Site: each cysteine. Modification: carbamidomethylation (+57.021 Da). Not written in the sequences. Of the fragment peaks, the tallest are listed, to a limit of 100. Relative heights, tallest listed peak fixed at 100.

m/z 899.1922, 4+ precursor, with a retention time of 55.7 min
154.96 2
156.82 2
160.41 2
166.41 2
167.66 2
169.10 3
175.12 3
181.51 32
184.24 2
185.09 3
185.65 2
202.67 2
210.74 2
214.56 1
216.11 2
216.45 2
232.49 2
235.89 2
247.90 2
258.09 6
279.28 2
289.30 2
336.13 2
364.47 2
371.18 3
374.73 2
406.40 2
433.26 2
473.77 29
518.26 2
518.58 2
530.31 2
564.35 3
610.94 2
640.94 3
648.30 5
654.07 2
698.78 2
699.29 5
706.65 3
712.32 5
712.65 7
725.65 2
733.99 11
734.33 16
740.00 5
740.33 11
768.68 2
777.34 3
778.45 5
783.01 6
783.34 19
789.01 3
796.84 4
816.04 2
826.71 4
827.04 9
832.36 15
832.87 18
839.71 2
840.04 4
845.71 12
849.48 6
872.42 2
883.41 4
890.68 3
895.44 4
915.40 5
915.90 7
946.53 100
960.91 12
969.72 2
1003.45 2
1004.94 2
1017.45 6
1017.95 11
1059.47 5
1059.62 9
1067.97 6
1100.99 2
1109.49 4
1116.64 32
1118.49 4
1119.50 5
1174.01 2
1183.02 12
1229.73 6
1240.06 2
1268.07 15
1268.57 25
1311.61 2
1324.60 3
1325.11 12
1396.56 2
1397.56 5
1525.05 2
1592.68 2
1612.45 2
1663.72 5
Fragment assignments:
175.12 y1+
564.35 y4+
778.45 y6+
849.48 y7+
946.53 y8+
473.77 y8++
1059.62 y9+
530.31 y9++
1116.64 y10+
1229.73 y11+
1396.56 b11+
698.78 b11++
1592.68 b13+
796.84 b13++
1663.72 b14+
832.36 b14++
960.91 b16++
640.94 b16+++
1017.45 b17++
1067.97 b18++
712.32 b18+++
1118.49 b19++
1183.02 b20++
789.01 b20+++
826.71 b21+++
1268.07 b22++
845.71 b22+++
1324.60 b23++
883.41 b23+++
1109.49 b19-H2O++
1174.01 b20-H2O++
169.10 AP internal
258.09 PC internal
371.18 PCL internal
712.65 b18+++ M+1
827.04 b21+++ M+1
832.87 b14++ M+1
1017.95 b17++ M+1
1268.57 b22++ M+1
What it could be:
1) VGMYHDYYHTEPVAPCLTTELGLPAVDYLIR (confidence 0.99)
Monoisotopic mass: 3592.7371 Da
Precursor error: +0.7 ppm
Intensity explained: 62%
Backbone bonds with an ion: 15 of 30
Order not shown by the fragments: V1-E11, P12-V13, P15-C16, V26-D27, Y28-I30

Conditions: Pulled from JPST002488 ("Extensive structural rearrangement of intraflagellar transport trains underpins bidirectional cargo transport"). The sample under study is from Chlamydomonas reinhardtii. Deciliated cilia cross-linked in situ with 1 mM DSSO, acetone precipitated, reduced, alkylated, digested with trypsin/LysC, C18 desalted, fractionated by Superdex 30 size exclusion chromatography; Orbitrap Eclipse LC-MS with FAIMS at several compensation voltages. Sample conditions: strain: CC-4422 (dhc1b-3, mt+); genotype: dhc1b-3 temperature-sensitive dynein-2 heavy chain mutant; material: cilia; treatment: 34 °C for 10 hours, in situ DSSO cross-linking; medium: Tris-acetate-phosphate (TAP); extract: DSSO cross-linked peptides, size exclusion chromatography fraction; fraction: SEC A4. Digested with trypsin. The mass spectrometer was Orbitrap Eclipse.